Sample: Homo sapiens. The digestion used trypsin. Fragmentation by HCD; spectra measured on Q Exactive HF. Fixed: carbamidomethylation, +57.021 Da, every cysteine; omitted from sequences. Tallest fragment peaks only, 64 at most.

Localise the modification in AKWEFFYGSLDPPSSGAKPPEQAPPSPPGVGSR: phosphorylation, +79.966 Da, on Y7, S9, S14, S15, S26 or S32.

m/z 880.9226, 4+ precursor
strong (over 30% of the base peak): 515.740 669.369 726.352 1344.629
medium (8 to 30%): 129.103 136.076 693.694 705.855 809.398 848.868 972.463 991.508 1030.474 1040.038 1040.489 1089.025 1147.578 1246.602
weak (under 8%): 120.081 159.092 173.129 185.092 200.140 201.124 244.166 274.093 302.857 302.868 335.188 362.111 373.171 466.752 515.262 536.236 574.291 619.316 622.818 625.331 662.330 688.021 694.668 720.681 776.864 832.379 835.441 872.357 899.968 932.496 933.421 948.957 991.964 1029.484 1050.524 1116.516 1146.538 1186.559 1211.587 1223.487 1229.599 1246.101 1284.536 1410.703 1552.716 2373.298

Ion(s) y7(2+) at 335.188 and y7 at 669.369: match for S26, no match for S32. Ion(s) y10(2+) at 515.740, y10 at 1030.474 and b23(2+) at 1246.101: match for S26, no match for S15. Compatible with y10(2+) at 515.740, y10 at 1030.474 and b23(2+) at 1246.101: S26. Not compatible: S14. Localized to S26: AKWEFFYGSLDPPSSGAKPPEQAPPS(+79.97)PPGVGSR.

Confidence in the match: confident
Labelled peaks: 669.369 [y7], 335.188 [y7(2+)], 933.421 [y9], 1030.474 [y10], 515.740 [y10(2+)], 1552.716 [y15], 776.864 [y15(2+)], 991.964 [y20(2+)], 1040.489 [y21(2+)], 1089.025 [y22(2+)], 726.352 [y22(3+)], 1246.602 [y25(2+)], 200.140 [b2], 515.262 [b4], 662.330 [b5], 809.398 [b6], 972.463 [b7], 1029.484 [b8], 1116.516 [b9], 1229.599 [b10], 1344.629 [b11], 1246.101 [b23(2+)], 835.441 [y9-98], 932.496 [y10-98], 466.752 [y10-98(2+)], 991.508 [y21-98(2+)], 1040.038 [y22-98(2+)], 1211.587 [b10-18], 173.129 [int. SL-28], 185.092 [int. PS], 201.124 [int. SL], 362.111 [int. PPS(+79.97)], 373.171 [int. GSLD], 120.081 [F immonium], 136.076 [Y immonium], 159.092 [W immonium]